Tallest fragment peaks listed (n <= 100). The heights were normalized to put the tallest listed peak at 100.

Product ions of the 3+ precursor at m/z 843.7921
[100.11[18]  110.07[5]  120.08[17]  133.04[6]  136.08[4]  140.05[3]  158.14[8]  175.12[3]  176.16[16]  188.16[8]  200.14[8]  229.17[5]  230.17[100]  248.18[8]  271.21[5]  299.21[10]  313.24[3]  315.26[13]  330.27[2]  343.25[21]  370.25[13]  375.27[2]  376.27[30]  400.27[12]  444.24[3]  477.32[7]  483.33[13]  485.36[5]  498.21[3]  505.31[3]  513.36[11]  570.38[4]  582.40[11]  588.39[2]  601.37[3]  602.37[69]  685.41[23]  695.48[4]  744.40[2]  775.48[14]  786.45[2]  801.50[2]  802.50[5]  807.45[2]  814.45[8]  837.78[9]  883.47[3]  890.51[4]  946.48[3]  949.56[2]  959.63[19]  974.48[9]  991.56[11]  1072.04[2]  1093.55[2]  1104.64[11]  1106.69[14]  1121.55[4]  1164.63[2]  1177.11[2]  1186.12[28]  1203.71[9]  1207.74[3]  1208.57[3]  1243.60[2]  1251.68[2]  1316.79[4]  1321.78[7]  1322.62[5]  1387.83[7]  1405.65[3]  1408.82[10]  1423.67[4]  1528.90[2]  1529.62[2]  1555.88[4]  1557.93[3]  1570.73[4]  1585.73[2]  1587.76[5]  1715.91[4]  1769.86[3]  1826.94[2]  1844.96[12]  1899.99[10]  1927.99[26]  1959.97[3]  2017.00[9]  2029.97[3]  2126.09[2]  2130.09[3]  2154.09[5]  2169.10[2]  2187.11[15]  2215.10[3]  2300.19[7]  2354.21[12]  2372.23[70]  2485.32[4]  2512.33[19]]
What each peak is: 120.08 [F immonium]; 133.04 [C(cam) immonium]; 230.17 [intact tag]; 315.26 [a(1)]; 343.25 [b(1)]; 376.27 [y(1)]; 400.27 [b(2)]; 485.36 [a(3)]; 505.31 [y(2)]; 513.36 [b(3)]; 570.38 [b(4)]; 602.37 [y(3)]; 685.41 [b(5)]; 786.45 [a(6)]; 814.45 [b(6)]; 837.78 [p-H2O 3+]; 946.48 [a(7)]; 959.63 [y(4)]; 974.48 [b(7)]; 1093.55 [a(8)]; 1106.69 [y(5)]; 1121.55 [b(8)]; 1207.74 [y(6)]; 1208.57 [b(9)]; 1321.78 [y(7)]; 1322.62 [b(10)]; 1405.65 [b(11)-H2O]; 1408.82 [y(8)]; 1423.67 [b(11)]; 1555.88 [y(9)]; 1570.73 [b(12)]; 1715.91 [y(10)]; 1826.94 [y(11)-H2O]; 1844.96 [y(11)]; 1899.99 [a(13)]; 1927.99 [b(13)]; 1959.97 [y(12)]; 2017.00 [y(13)]; 2126.09 [a(15)]; 2130.09 [y(14)]; 2154.09 [b(15)]; 2169.10 [y(15)-H2O]; 2187.11 [y(15)]
ID: [TMT6plex]-LGLGDEC[Carbamidomethyl]FSNTFK[TMT6plex]PEK[TMT6plex]
Confidence in the match: firm, 99%
Modified residues: a TMT 6/10/11-plex tag on the N-terminus, carbamidomethylation on C7, a TMT 6/10/11-plex tag on K13 and a TMT 6/10/11-plex tag on K16 | Theoretical neutral mass: 2528.3553 Da | Precursor error: -0.3 ppm | Explained intensity: 55% | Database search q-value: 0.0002 | Protein: X-linked retinitis pigmentosa GTPase regulator (NEMVEDRAFT_v1g163041, A7RV05) | Residues: 325-340 | Taxon: Nematostella vectensis | Measured neutral mass: 2528.354 Da | Residues the ladder does not order: none

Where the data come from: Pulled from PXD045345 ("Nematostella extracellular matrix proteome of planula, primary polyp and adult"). The sample was obtained from Nematostella vectensis. Sample conditions: material: decellularized mesoglea (extracellular matrix). The protease here was trypsin. Instrument used: Q Exactive.